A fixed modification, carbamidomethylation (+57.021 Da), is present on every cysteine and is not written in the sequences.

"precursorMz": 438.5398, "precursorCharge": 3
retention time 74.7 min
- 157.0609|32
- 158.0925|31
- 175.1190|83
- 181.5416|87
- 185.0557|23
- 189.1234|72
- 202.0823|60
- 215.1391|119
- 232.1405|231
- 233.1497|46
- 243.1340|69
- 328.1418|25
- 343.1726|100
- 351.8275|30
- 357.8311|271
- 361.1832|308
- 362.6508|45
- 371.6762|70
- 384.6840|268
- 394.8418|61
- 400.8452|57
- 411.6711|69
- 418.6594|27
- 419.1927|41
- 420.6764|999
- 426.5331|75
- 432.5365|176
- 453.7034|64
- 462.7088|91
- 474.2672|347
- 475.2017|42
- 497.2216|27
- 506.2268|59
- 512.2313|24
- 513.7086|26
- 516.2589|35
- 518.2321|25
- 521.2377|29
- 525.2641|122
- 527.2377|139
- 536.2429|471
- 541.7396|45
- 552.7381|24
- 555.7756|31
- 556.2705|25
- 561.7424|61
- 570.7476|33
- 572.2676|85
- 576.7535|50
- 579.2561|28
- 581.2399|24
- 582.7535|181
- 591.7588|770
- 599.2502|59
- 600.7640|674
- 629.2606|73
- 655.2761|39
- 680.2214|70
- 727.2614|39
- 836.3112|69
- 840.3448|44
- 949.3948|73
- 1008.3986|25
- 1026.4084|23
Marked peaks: y1-NH3 = 158.0925 | y1 = 175.1190 | a2 = 215.1391 | y2 = 232.1405 | b2 = 243.1340 | y3-H2O = 343.1726 | y9^3 = 357.8311 | y3 = 361.1832 | y6^2 = 362.6508 | y10^3 = 400.8452 | y7^2 = 419.1927 | parent-H2O^3 = 432.5365 | y8-H2O^2 = 453.7034 | y8^2 = 462.7088 | y4 = 474.2672 | y9-H2O^2 = 527.2377 | y9^2 = 536.2429 | y10-H2O^2 = 591.7588 | y10^2 = 600.7640 | b7 = 840.3448
Rank 1: IEFSLPDLEGR with a calcium ion in place of two protons (+37.947 Da) (unlocalised)
Assignment confidence: 90%
Taxon: Homo sapiens
Neutral mass: 1312.598 Da

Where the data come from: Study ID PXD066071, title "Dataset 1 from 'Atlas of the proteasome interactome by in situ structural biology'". The sample under study is from Homo sapiens. Recorded for this sample: treatment: in situ SDA crosslinking with UV; fraction: SEC fraction 10. Enzymatic digestion was performed using trypsin. Instrument | Orbitrap Eclipse.